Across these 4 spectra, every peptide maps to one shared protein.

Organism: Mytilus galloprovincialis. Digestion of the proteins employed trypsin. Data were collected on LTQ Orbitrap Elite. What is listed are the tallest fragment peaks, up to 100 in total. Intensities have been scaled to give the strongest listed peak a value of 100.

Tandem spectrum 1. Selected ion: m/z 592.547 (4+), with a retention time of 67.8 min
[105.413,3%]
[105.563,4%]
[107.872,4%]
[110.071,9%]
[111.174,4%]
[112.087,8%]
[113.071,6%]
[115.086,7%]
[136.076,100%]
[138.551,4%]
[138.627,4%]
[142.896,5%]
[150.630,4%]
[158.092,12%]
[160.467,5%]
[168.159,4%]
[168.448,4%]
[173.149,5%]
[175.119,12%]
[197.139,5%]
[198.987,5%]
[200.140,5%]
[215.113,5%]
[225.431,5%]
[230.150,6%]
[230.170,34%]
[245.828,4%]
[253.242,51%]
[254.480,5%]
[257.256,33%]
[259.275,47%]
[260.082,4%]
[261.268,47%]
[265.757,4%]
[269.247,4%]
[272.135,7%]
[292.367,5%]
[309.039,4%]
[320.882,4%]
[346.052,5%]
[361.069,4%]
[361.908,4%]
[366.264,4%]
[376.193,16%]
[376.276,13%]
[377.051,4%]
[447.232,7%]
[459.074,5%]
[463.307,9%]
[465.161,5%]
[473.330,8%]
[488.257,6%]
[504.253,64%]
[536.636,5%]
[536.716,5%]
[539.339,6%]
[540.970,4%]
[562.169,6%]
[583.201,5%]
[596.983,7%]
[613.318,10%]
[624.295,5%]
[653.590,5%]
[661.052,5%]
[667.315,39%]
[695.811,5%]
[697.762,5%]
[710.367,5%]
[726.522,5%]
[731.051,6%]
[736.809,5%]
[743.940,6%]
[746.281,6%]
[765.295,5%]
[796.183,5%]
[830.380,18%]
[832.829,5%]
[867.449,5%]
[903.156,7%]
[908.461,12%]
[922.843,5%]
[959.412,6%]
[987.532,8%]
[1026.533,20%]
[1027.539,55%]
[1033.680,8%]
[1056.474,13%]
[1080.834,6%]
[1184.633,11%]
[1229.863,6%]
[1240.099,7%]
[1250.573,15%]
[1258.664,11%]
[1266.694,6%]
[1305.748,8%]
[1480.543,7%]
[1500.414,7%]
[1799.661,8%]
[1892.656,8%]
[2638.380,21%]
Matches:
1. [+229.1629]-ERDPYARPPPEYYGASGGR, probability 99%
Identified fragments: 175.119 y(1) | 376.193 y(4) | 447.232 y(5) | 504.253 y(6) | 667.315 y(7) | 830.380 y(8) | 959.412 y(9) | 1056.474 y(10) | 1250.573 y(12) | 158.092 y(1)-NH3 | 215.113 y(2)-NH3 | 272.135 y(3)-NH3 | 613.318 b(3)-NH3 | 710.367 b(4)-NH3 | 112.087 immonium R-NH3 | 136.076 immonium Y | 230.170 tag ion

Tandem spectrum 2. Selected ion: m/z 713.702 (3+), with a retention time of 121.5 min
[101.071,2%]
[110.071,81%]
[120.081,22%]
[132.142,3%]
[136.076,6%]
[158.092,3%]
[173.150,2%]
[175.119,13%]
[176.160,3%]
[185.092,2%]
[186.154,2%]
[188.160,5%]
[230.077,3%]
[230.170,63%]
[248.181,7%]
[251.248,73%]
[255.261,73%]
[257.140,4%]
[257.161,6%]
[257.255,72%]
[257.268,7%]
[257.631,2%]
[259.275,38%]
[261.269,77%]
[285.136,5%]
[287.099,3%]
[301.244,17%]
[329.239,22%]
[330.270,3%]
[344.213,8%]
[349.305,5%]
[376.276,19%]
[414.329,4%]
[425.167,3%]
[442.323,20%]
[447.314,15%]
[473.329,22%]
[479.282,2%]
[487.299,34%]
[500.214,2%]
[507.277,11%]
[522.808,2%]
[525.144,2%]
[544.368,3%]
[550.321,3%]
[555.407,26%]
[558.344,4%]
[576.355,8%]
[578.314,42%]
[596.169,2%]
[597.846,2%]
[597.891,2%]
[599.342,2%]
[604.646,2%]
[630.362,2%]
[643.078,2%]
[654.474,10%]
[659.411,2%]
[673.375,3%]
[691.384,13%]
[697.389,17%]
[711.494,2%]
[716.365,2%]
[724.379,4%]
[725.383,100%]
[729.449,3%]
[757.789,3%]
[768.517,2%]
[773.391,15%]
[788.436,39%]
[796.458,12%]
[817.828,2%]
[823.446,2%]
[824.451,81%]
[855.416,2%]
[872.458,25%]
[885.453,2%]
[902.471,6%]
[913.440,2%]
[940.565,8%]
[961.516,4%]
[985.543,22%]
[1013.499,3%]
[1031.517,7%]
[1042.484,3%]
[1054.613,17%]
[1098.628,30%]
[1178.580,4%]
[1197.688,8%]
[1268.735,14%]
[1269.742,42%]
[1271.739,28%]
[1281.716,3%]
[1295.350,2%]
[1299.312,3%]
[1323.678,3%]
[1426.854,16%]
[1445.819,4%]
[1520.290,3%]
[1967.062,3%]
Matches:
1. [+229.1629]-NYAFVHFENPDEAK[+229.1629], probability 99%
Identified fragments: 376.276 y(1) | 447.314 y(2) | 576.355 y(3) | 691.384 y(4) | 788.436 y(5) | 902.471 y(6) | 1031.517 y(7) | 1178.580 y(8) | 344.213 b(1) | 507.277 b(2) | 578.314 b(3) | 725.383 b(4) | 824.451 b(5) | 961.516 b(6) | 558.344 y(3)-H2O | 673.375 y(4)-H2O | 885.453 y(6)-NH3 | 479.282 a(2) | 550.321 a(3) | 697.389 a(4) | 796.458 a(5) | 110.071 immonium H | 120.081 immonium F | 136.076 immonium Y | 230.170 tag ion

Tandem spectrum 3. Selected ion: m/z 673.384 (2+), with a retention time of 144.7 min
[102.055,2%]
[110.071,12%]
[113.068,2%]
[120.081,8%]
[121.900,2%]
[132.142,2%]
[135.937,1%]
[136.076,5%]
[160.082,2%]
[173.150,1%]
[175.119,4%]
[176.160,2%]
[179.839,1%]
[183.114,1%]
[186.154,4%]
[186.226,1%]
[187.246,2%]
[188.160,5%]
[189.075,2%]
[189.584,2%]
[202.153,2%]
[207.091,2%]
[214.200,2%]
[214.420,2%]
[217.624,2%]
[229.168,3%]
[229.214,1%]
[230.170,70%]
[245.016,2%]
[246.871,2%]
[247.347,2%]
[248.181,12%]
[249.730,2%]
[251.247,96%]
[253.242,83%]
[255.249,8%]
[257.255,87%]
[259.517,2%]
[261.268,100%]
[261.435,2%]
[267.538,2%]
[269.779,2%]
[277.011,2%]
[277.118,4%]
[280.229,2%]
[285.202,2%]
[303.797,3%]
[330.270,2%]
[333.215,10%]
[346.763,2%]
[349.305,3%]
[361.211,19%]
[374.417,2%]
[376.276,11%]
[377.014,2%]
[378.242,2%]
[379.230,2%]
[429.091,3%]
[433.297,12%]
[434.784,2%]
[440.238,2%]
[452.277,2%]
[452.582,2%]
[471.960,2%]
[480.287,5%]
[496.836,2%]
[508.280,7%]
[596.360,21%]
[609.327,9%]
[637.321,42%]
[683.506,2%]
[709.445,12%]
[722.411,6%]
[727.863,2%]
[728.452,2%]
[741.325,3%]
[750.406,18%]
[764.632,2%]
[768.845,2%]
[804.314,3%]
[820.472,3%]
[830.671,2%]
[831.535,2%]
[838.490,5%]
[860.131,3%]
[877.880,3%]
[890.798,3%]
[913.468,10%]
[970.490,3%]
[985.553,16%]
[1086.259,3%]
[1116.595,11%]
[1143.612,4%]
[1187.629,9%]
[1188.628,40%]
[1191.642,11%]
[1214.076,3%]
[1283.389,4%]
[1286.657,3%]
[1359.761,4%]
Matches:
1. [+229.1629]-MFELYGK[+229.1629], probability 99%
Identified fragments: 376.276 y(1) | 433.297 y(2) | 596.360 y(3) | 709.445 y(4) | 838.490 y(5) | 985.553 y(6) | 361.211 b(1) | 508.280 b(2) | 637.321 b(3) | 750.406 b(4) | 913.468 b(5) | 970.490 b(6) | 820.472 y(5)-H2O | 333.215 a(1) | 480.287 a(2) | 609.327 a(3) | 722.411 a(4) | 102.055 immonium E | 120.081 immonium F | 136.076 immonium Y | 230.170 tag ion

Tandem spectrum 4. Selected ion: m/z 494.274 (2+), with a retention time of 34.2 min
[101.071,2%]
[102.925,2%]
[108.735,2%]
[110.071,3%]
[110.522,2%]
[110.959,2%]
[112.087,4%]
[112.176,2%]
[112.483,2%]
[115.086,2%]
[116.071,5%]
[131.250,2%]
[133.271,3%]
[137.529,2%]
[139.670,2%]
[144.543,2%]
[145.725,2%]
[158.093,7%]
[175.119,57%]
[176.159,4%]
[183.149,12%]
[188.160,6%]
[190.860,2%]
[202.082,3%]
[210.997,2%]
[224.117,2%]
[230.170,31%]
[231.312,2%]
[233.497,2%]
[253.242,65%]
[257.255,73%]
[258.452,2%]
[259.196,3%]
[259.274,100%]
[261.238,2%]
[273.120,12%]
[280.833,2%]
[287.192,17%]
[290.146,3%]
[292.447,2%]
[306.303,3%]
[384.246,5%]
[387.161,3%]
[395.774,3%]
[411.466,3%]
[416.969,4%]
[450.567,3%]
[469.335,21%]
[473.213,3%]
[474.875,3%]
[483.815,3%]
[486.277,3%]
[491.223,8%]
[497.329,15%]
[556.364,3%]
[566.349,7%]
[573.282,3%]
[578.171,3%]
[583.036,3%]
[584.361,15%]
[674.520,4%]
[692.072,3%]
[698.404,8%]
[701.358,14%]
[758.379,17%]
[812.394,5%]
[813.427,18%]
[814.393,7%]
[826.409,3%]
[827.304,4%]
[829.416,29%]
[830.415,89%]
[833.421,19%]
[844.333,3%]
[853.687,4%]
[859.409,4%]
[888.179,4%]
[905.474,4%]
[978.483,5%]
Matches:
1. [+229.1629]-GPISNDR, probability 95%
Identified fragments: 175.119 y(1) | 290.146 y(2) | 491.223 y(4) | 701.358 y(6) | 287.192 b(1) | 384.246 b(2) | 497.329 b(3) | 584.361 b(4) | 698.404 b(5) | 813.427 b(6) | 158.093 y(1)-NH3 | 273.120 y(2)-NH3 | 387.161 y(3)-NH3 | 473.213 y(4)-H2O | 566.349 b(4)-H2O | 259.196 a(1) | 469.335 a(3) | 556.364 a(4) | 112.087 immonium R-NH3 | 230.170 tag ion

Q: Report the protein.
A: RNA-binding protein 4 (MGAL_10B054948, A0A8B6F942).

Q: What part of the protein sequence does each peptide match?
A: MFELYGK (33-39), NYAFVHFENPDEAK (48-61), GPISNDR (114-120), ERDPYARPPPEYYGASGGR (188-206).

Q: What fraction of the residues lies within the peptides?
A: 18% of the protein: 47 of 255 residues.